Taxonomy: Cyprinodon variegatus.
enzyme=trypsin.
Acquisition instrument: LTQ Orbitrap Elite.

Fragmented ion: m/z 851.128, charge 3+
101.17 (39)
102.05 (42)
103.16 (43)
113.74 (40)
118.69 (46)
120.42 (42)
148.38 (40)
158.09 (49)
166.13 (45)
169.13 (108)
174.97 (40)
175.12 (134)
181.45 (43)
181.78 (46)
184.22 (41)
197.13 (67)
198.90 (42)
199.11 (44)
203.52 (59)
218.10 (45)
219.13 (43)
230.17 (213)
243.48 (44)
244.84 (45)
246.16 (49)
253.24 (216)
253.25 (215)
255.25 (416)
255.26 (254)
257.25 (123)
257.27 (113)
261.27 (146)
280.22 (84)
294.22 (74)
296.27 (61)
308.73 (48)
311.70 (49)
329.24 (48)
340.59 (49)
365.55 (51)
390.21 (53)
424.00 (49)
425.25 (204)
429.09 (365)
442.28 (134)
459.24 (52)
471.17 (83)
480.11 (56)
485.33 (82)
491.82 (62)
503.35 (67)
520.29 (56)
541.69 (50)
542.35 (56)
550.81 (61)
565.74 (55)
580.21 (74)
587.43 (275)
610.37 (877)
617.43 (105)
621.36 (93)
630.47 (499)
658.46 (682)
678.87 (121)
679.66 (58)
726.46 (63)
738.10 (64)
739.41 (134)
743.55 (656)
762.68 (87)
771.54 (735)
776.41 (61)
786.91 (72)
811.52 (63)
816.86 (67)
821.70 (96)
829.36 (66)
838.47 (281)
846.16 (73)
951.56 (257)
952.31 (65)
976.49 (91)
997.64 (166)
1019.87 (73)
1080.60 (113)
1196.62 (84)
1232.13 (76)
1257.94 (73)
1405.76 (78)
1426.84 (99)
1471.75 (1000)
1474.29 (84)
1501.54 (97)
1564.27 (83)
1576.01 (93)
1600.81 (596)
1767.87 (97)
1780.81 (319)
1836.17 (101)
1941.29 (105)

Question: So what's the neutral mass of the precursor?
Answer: Take the m/z, subtract 1.00728, multiply what remains by 3, and you get 2550.362 Da.

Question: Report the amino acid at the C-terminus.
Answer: R (arginine).

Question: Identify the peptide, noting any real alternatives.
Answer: [+229.1629]-K[+229.1629]AIPEEDDDELVEPAPVAR
Confidence: 99%
Next best: n/a

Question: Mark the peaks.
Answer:
102.05	Imm-E
158.09	y1-NH3
169.13	int. PV-CO
175.12	y1
197.13	int. PV
230.17	cleaved tag
246.16	y2
294.22	b1(2+)
425.25	y4-NH3
442.28	y4
471.17	int. PEED
587.43	b1
610.37	y6
621.36	b7(2+)
630.47	a2
658.46	b2
678.87	b8(2+)
739.41	y7
743.55	a3
771.54	b3
838.47	y8
951.56	y9
997.64	b5
1080.60	y10
1471.75	b9
1600.81	b10
1780.81	y16

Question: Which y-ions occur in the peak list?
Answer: y1, y2, y4, y6, y7, y8, y9, y10 and y16.

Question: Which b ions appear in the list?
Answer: b1, b2, b3, b5, b7, b8, b9 and b10.

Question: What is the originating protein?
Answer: ATP-binding cassette, sub-family B (MDR/TAP), member 11b (A0A3Q2CPV8), residues 750 to 768 (shared; other genes: 5).